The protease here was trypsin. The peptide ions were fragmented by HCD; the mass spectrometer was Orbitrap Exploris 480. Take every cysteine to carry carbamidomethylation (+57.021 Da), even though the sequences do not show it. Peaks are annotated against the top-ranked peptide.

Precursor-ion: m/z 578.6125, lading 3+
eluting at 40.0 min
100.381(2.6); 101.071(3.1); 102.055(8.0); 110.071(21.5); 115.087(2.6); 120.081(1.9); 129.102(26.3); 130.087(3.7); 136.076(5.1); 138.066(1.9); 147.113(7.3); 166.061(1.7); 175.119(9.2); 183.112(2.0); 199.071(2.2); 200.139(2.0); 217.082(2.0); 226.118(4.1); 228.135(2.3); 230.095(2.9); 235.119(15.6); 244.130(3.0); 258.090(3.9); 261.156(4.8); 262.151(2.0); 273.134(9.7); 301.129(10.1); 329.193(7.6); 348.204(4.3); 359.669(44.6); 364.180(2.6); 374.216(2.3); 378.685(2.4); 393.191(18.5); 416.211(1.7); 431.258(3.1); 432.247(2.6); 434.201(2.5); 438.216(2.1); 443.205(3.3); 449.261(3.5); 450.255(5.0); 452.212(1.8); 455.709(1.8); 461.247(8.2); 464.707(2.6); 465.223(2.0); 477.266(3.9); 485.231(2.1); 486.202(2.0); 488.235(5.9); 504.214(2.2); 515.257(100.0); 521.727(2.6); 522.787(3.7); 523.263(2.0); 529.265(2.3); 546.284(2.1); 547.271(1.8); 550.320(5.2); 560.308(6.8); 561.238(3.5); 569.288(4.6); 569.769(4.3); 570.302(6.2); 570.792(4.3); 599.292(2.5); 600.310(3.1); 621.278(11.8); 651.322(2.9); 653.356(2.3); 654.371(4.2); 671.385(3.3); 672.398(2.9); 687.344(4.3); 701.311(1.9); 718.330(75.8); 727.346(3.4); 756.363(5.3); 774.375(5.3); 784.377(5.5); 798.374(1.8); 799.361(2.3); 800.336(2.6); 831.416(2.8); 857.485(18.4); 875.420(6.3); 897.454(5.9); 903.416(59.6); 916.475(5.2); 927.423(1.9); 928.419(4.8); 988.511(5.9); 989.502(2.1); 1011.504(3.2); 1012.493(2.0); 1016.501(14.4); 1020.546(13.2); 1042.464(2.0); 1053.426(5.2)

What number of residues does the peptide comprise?
Residue count: 17.

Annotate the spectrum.
175.119 = y1, 374.216 = y4, 461.247 = y5, 621.278 = y6, 718.330 = y7, 359.669 = y7++, 831.416 = y8, 416.211 = y8++, 600.310 = b6, 687.344 = b7, 774.375 = b8, 903.416 = b9, 452.212 = b9++, 1016.501 = b10, 701.311 = y7-NH3, 756.363 = b8-H2O, 378.685 = b8-H2O++, 443.205 = b9-H2O++, 875.420 = a9, 988.511 = a10, 102.055 = imm. E

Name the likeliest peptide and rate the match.
1. SGREVASSEIPCSGAAR [0.99]
Looks chimeric with: HYGQLQGLNK/2 at m/z 579.31, with 147.113 = y1, 261.156 = y2, 301.129 = b2, 431.258 = y4, 599.292 = b5, 784.377 = b7, 857.485 = y8, 897.454 = b8, 1011.504 = b9, 1020.546 = y9